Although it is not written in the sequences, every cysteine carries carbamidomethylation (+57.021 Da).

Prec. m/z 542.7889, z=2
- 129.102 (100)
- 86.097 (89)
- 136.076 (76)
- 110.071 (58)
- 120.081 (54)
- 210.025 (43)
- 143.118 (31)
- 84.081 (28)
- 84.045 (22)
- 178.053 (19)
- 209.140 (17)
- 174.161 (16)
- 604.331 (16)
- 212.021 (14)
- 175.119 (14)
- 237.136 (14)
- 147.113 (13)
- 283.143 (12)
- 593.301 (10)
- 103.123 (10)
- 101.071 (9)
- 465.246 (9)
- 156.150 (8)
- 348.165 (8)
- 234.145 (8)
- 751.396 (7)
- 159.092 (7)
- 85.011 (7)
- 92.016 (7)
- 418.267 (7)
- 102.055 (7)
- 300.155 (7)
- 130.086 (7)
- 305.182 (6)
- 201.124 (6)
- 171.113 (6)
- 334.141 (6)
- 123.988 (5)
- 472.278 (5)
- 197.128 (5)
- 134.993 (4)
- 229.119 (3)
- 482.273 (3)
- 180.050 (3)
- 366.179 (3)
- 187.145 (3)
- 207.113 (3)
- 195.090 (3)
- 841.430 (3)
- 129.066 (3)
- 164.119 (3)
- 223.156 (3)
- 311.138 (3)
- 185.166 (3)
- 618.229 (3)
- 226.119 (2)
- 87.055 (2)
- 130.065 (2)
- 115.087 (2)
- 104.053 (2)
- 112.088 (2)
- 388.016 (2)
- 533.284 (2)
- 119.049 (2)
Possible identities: {"GLYFADLASK": "99%"}
Calculated mass: 1083.5601 Da
From protein: Poly [ADP-ribose] polymerase (BN1205_018125, A0A125YPM3)
Residues: 867-876
Taxon: Toxoplasma gondii
Neutral mass: 1083.563 Da
Explained peaks:
- 129.102 (100) = y1-H2O
- 86.097 (89) = immonium L/I
- 136.076 (76) = immonium Y
- 110.071 (58) = none
- 120.081 (54) = immonium F
- 210.025 (43) = none
- 143.118 (31) = a2
- 84.081 (28) = immonium K-NH3
- 84.045 (22) = none
- 178.053 (19) = none
- 209.140 (17) = none
- 174.161 (16) = none
- 604.331 (16) = y6
- 212.021 (14) = none
- 175.119 (14) = none
- 237.136 (14) = none
- 147.113 (13) = y1
- 283.143 (12) = none
- 593.301 (10) = none
- 103.123 (10) = none
- 101.071 (9) = none
- 465.246 (9) = none
- 156.150 (8) = none
- 348.165 (8) = none
- 234.145 (8) = y2
- 751.396 (7) = y7
- 159.092 (7) = none
- 85.011 (7) = none
- 92.016 (7) = none
- 418.267 (7) = y4
- 102.055 (7) = none
- 300.155 (7) = int ADL
- 130.086 (7) = y1-NH3
- 305.182 (6) = y3
- 201.124 (6) = none
- 171.113 (6) = b2
- 334.141 (6) = int FAD
- 123.988 (5) = none
- 472.278 (5) = none
- 197.128 (5) = none
- 134.993 (4) = none
- 229.119 (3) = none
- 482.273 (3) = none
- 180.050 (3) = none
- 366.179 (3) = none
- 187.145 (3) = none
- 207.113 (3) = none
- 195.090 (3) = none
- 841.430 (3) = none
- 129.066 (3) = none
- 164.119 (3) = none
- 223.156 (3) = none
- 311.138 (3) = none
- 185.166 (3) = none
- 618.229 (3) = none
- 226.119 (2) = none
- 87.055 (2) = none
- 130.065 (2) = none
- 115.087 (2) = none
- 104.053 (2) = none
- 112.088 (2) = none
- 388.016 (2) = none
- 533.284 (2) = none
- 119.049 (2) = none

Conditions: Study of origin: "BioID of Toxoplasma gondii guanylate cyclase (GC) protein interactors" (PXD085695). The sample comes from Toxoplasma gondii RH. Proteins were digested with trypsin. Mass spectrometer: Q Exactive.